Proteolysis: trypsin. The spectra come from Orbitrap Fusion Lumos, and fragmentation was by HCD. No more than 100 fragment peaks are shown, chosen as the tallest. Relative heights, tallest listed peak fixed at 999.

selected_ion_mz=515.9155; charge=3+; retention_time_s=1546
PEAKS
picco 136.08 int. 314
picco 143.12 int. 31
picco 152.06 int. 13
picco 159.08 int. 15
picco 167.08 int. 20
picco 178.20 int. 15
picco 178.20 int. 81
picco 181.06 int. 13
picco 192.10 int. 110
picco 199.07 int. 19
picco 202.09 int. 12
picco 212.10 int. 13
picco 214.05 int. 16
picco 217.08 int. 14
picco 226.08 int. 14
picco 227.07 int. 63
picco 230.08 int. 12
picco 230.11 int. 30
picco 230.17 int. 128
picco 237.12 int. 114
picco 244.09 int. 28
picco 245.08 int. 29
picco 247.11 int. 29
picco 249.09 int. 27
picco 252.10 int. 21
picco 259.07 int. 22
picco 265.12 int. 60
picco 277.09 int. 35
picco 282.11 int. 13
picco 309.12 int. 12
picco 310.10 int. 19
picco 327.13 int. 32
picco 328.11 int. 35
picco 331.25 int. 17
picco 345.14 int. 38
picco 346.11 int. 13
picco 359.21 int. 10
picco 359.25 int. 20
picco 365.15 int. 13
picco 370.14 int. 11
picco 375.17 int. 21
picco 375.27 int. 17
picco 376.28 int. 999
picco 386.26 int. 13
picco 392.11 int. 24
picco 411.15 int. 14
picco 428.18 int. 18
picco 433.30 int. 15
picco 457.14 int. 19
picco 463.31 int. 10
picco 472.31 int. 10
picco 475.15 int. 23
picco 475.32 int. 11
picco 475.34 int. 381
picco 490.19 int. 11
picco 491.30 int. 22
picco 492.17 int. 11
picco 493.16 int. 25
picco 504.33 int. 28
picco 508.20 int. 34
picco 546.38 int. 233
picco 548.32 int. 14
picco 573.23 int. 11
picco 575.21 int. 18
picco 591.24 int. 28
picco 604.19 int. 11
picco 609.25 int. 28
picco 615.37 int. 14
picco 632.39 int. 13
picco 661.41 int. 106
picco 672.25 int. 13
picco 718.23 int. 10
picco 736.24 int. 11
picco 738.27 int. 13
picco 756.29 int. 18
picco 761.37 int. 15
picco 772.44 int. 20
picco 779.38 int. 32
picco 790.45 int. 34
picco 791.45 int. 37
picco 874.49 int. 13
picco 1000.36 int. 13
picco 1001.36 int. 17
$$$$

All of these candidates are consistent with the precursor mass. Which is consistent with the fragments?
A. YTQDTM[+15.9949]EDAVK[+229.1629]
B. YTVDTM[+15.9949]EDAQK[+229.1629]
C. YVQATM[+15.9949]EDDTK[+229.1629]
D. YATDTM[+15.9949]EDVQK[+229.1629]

Answer A: YTQDTM[+15.9949]EDAVK[+229.1629].

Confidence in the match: firm, 99%
Peak assignments: 136.08 is imm. Y, 199.07 is int(DT-H2O), 212.10 is int(TQ-H2O), 217.08 is int(DT), 227.07 is int(ED-H2O), 230.11 is int(TQ), 230.17 is tag ion, 237.12 is a2, 244.09 is int(QD), 245.08 is int(ED), 247.11 is b2-H2O, 249.09 is int(TM[+15.9949]), 259.07 is int(M[+15.9949]E-H2O), 265.12 is b2, 277.09 is int(M[+15.9949]E), 327.13 is int(TQD-H2O), 345.14 is int(TQD), 359.25 is y1-NH3, 375.17 is b3-H2O, 376.28 is y1, 392.11 is int(M[+15.9949]ED), 475.34 is y2, 490.19 is b4-H2O, 492.17 is int(QDTM[+15.9949]), 493.16 is int(DTM[+15.9949]E), 508.20 is b4, 546.38 is y3, 591.24 is b5-H2O, 609.25 is b5, 661.41 is y4, 738.27 is b6-H2O, 756.29 is b6, 772.44 is y5-H2O, 790.45 is y5, 1000.36 is b8